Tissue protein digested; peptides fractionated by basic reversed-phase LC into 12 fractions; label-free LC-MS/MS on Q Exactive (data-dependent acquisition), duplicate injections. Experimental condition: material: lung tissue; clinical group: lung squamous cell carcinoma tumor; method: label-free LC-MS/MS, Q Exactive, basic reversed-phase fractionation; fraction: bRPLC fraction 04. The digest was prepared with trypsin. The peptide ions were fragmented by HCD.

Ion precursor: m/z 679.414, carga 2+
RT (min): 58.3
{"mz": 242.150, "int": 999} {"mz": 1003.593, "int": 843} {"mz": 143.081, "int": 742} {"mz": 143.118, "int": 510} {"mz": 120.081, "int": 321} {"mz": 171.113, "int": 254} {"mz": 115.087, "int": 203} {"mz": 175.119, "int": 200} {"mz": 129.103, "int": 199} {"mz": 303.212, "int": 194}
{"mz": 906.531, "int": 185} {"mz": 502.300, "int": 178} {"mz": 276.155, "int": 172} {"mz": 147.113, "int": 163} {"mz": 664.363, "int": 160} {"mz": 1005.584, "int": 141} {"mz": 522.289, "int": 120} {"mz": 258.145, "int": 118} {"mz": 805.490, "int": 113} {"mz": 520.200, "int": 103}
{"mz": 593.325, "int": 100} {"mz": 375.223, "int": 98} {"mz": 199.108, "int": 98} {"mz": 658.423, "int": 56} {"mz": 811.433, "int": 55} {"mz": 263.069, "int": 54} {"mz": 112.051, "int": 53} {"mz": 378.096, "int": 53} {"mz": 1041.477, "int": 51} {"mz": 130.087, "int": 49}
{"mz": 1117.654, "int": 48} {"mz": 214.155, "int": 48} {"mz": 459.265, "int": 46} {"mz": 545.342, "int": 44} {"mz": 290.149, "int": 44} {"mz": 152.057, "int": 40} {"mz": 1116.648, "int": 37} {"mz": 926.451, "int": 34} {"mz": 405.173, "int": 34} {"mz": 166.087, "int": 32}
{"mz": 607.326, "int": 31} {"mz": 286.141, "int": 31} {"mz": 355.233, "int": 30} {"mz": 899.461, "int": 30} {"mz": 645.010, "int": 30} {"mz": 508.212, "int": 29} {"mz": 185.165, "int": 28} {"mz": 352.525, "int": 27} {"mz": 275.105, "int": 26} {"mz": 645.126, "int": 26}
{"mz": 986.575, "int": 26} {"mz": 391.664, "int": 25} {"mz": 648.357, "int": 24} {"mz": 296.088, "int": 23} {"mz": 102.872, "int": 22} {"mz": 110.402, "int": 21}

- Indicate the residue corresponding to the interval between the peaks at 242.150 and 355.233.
  The step is 113.083; leucine or isoleucine (L/I) has residue mass 113.084 and matches it.

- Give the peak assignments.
  m/z 175.119: y(1)+
m/z 303.212: y(2)+
m/z 545.342: y(4)+
m/z 658.423: y(5)+
m/z 805.490: y(6)+
m/z 906.531: y(7)+
m/z 1003.593: y(8)+
m/z 502.300: y(8)++
m/z 143.081: b(1)+
m/z 242.150: b(2)+
m/z 355.233: b(3)+
m/z 986.575: y(8)-NH3+
m/z 115.087: a(1)+
m/z 214.155: a(2)+
m/z 171.113: int(PT-CO)
m/z 199.108: int(PT)
m/z 258.145: int(EK)
m/z 120.081: imm F

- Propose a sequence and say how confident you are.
  (carb)-VVLPTFILEKR
Match probability: 0.99

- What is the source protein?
  Oxysterol-binding protein-related protein 11 (OSBPL11, Q9BXB4), residues 386 to 396; it is shared, with other genes numbering 1.

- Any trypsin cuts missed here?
  1; cleavage was missed after K10.

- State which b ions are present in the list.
  b1, b2 and b3.